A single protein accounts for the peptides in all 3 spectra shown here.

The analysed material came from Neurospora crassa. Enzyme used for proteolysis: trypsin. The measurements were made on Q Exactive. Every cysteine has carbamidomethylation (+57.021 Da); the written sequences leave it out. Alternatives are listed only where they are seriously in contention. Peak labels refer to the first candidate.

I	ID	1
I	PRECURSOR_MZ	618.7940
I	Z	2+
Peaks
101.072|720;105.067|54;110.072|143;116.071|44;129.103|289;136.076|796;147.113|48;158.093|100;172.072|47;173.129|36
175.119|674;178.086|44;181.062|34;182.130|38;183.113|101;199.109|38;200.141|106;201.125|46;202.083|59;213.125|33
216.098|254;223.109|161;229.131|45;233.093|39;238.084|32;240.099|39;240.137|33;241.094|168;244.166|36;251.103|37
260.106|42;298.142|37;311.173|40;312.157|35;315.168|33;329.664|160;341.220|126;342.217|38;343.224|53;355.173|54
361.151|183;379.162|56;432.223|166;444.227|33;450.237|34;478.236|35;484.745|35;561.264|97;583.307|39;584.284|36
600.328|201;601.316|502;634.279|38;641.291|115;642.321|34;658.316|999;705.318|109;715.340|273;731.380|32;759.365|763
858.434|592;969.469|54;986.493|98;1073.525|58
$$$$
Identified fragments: 101.072: Imm-Q; 136.076: Imm-Y; 158.093: y1-17; 173.129: int VT-28; 175.119: y1; 183.113: int VT-18; 199.109: int TP; 201.125: int VT; 216.098: int SQ; 223.109: a2; 233.093: b2-18; 251.103: b2; 315.168: int SQV; 329.664: y5(2+); 361.151: b3-18; 379.162: b3; 432.223: y3; 450.237: a4; 478.236: b4; 484.745: y8-18(2+); 561.264: y4; 641.291: y5-17; 658.316: y5; 759.365: y6; 858.434: y7; 969.469: y8-17; 986.493: y8; 1073.525: y9
Rank 1: YSQVTPEQER
ID confidence: 99%

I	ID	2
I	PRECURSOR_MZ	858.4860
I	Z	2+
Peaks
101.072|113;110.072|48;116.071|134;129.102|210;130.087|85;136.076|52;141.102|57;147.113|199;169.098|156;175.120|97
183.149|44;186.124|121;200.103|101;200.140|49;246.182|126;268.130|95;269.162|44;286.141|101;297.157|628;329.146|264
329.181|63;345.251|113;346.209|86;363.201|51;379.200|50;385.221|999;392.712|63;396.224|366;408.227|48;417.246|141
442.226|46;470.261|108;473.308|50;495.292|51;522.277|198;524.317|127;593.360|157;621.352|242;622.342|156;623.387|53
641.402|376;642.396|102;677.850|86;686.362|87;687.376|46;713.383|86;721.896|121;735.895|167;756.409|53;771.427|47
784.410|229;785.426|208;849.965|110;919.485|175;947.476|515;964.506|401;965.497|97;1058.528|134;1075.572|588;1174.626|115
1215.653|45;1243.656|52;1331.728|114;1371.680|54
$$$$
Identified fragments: 101.072: Imm-Q; 110.072: Imm-H; 129.102: y1-18; 130.087: y1-17; 136.076: Imm-Y; 141.102: int PA-28; 147.113: y1; 169.098: int PA; 200.103: int AQ; 246.182: y2; 297.157: int PAQ; 345.251: y3; 385.221: b3; 396.224: int PAQV; 473.308: y4; 495.292: int PAQVV; 522.277: b4; 621.352: b5; 622.342: b10(2+); 641.402: y6; 677.850: b11-17(2+); 686.362: b11(2+); 735.895: b12(2+); 771.427: y13-18(2+); 784.410: b6; 785.426: b13(2+); 849.965: p-17(2+); 919.485: a7; 947.476: b7; 1058.528: b8-17; 1075.572: b8; 1243.656: b10; 1331.728: y11
Rank 1: RLDHVYYKPAQVVK
ID confidence: 99%

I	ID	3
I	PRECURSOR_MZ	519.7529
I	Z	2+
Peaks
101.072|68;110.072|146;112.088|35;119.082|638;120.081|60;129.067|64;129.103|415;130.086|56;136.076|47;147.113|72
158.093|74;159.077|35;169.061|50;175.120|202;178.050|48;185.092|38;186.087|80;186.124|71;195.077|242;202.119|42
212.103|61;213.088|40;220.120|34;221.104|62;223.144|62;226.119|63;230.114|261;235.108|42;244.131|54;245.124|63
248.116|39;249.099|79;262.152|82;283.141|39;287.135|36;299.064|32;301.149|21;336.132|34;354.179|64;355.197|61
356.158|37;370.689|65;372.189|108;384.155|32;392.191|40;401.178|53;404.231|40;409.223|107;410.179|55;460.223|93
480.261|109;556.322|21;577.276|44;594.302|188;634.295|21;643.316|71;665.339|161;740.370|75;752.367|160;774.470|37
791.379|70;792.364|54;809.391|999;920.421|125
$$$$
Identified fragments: 101.072: Imm-Q; 112.088: Imm-R-17; 120.081: Imm-F; 158.093: y1-17; 159.077: int SA; 175.120: y1; 186.087: int QG; 202.119: a2; 212.103: b2-18; 213.088: b2-17; 230.114: b2; 235.108: int FS; 245.124: y2-17; 262.152: y2; 287.135: b3; 356.158: b4-18; 392.191: y3-17; 409.223: y3; 460.223: y9-18(2+); 480.261: y4; 577.276: y5-17; 594.302: y5; 665.339: y6; 752.367: y7; 791.379: y8-18; 792.364: y8-17; 809.391: y8; 920.421: y9-17
Rank 1: TQGSANAFSR
ID confidence: 99%

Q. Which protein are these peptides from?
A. Eukaryotic translation initiation factor 3 subunit C (nip-1, Q7SBD4).

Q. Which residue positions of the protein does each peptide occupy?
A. RLDHVYYKPAQVVK (445-458), YSQVTPEQER (595-604), TQGSANAFSR (817-826).

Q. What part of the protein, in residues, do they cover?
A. They cover 34 of 872 residues (4%).